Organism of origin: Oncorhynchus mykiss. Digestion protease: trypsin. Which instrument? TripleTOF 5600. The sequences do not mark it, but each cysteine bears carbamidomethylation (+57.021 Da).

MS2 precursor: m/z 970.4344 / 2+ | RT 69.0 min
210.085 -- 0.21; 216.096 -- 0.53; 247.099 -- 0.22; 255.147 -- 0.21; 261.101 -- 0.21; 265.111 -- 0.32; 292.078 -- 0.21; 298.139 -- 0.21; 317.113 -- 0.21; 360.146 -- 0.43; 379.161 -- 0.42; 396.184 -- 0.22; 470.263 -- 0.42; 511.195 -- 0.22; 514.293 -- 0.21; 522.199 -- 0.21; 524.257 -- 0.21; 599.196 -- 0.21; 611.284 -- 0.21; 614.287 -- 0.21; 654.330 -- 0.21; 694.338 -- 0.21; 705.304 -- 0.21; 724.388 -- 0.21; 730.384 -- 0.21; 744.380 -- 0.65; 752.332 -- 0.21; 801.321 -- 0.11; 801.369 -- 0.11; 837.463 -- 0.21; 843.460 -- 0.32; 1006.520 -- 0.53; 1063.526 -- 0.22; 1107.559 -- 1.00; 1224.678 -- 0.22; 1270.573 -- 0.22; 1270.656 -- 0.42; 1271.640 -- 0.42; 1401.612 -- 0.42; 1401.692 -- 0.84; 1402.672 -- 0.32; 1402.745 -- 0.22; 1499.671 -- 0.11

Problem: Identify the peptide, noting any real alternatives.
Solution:
  TNYCMYTYVTEELPR | high

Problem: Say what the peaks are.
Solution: 1107.559 -> y9; 1401.692 -> y11; 744.380 -> y6; 216.096 -> b2; 1006.520 -> y8; 1270.656 -> y10; 379.161 -> b3; 843.460 -> y7; 255.147 -> y2-NH3; 514.293 -> y4